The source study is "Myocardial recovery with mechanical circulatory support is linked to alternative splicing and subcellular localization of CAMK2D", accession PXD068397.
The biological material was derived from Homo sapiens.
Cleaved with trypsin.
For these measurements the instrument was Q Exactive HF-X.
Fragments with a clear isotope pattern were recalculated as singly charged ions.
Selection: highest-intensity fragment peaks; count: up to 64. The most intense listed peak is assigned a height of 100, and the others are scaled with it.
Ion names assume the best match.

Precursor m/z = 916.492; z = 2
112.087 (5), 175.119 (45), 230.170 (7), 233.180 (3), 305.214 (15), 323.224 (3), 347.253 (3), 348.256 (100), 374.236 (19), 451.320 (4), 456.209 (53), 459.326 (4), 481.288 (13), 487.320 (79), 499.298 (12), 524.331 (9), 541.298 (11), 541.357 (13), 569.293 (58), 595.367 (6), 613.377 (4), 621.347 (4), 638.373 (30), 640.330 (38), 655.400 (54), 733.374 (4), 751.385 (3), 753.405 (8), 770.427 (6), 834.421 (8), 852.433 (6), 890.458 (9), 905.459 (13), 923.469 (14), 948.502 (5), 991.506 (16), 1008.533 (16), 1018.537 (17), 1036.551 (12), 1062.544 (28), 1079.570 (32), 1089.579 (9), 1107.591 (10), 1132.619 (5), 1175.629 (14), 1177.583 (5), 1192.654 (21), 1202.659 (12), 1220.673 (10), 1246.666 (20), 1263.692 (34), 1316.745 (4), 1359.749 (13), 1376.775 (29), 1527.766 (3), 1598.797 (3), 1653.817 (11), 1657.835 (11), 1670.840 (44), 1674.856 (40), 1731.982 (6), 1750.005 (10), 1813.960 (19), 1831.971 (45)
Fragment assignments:
- y1, 175.119
- y4, 541.357
- y5, 655.400
- y6, 770.427
- y8, 1008.533
- y9, 1079.570
- y10, 1192.654
- y11, 1263.692
- y12, 1376.775
- b1, 456.209
- b2, 569.293
- b3, 640.330
- b8, 1177.583
- b11++, 751.385
- y4-NH3, 524.331
- y5-NH3, 638.373
- y7-NH3, 890.458
- y8-NH3, 991.506
- y10-NH3, 1175.629
- y11-NH3, 1246.666
- y12-NH3, 1359.749
- a2, 541.298
- prec, 1831.971
- internal NPLR, 481.288
- R-NH3 immonium, 112.087
- cleaved tag, 305.214
Putative peptide: [+304.2071]-C[+47.9847]LALATHDNPLRR
Confidence: 0.90
Modifications: a TMTpro tag on the N-terminus and trioxidation on C1
Chemical formula: C70[13C]7H131N23[15N]2O24S
Theoretical neutral mass: 1830.9695 Da
Bonds covered: 10 of 12
Precursor neutral mass: 1830.969 Da
Stretches of unproven order: T6-H7, P10-L11